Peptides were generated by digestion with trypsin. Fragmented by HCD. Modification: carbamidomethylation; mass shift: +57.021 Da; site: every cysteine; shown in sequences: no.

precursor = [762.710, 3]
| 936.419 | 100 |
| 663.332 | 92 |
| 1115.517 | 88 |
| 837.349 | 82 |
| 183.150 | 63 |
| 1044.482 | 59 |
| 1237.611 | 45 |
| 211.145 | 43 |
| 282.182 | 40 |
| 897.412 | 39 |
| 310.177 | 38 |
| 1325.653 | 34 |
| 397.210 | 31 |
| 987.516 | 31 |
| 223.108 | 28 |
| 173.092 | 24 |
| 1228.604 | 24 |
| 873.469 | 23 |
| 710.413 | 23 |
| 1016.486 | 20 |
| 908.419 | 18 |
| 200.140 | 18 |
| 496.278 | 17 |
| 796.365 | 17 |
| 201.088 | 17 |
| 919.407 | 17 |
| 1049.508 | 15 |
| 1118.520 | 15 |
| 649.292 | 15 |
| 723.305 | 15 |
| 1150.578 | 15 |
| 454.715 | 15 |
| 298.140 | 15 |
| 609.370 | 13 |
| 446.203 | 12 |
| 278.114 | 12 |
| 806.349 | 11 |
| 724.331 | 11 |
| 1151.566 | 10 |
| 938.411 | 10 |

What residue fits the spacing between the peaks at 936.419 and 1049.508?
The interval measures 113.089 and matches leucine or isoleucine (L/I), residue mass 113.084.

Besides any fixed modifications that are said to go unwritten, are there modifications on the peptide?
No, none.

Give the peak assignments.
| m/z | ion |
|---|---|
| 310.177 | y2 |
| 397.210 | y3 |
| 496.278 | y4 |
| 609.370 | y5 |
| 710.413 | y6 |
| 873.469 | y7 |
| 987.516 | y8 |
| 1150.578 | y9 |
| 1237.611 | y10 |
| 723.305 | b6 |
| 837.349 | b7 |
| 936.419 | b8 |
| 1049.508 | b9 |
| 1118.520 | b10-H2O |
| 200.140 | a2 |
| 908.419 | a8 |
| 278.114 | internal-YN |

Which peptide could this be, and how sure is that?
NINHEDNVISYNYTLVSYK (almost certain)
Probable second peptide in the scan: AEPLAFTFSHDYK/2 at m/z 763.37, with b2 201.088, b3 298.140, y5 649.292, y6 796.365, y7 897.412, y8 1044.482, y9 1115.517, y10 1228.604, y11 1325.653